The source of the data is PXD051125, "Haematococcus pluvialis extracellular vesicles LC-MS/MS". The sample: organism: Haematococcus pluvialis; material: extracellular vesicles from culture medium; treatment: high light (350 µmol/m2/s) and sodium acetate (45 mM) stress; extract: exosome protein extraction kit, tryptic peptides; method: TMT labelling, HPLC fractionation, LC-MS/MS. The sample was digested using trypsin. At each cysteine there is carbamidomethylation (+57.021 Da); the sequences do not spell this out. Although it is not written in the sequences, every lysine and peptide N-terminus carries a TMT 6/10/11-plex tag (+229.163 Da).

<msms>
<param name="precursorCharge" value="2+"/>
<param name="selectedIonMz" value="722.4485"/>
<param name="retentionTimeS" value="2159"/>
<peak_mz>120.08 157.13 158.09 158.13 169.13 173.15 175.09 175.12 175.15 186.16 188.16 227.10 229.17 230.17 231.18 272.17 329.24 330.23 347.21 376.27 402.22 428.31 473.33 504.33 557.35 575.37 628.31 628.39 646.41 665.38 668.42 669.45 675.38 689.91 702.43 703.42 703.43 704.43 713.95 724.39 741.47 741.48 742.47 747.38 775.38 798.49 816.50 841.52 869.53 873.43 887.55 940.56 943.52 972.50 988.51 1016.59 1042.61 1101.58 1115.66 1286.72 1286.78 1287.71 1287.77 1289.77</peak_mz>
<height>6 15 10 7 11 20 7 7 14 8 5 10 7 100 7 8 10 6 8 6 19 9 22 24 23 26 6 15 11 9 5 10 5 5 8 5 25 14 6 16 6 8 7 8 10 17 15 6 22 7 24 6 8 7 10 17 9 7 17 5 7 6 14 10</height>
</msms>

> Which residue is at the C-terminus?
K, that is, lysine.

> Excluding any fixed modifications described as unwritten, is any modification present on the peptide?
Nope.

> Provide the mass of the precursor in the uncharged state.
A neutral mass of 1442.882 Da follows from (m/z − 1.00728) × 2.

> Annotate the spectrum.
230.17 = intact tag; 329.24 = b1; 376.27 = y1; 428.31 = b2; 504.33 = y3; 557.35 = b3; 575.37 = y4; 628.39 = b4; 646.41 = y5; 703.43 = y6; 713.95 = precursor-NH3++; 741.47 = b5; 798.49 = b6; 816.50 = y7; 869.53 = b7; 887.55 = y8; 940.56 = b8; 1016.59 = y9; 1115.66 = y10

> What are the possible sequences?
VVEALGAAGAK
P(correct): 99%

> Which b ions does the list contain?
b1, b2, b3, b4, b5, b6, b7 and b8.

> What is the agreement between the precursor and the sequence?
A theoretical m/z of 722.4504 puts the error at -2.6 ppm.

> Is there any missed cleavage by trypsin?
None present.

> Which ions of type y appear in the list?
y1, y3, y4, y5, y6, y7, y8, y9 and y10.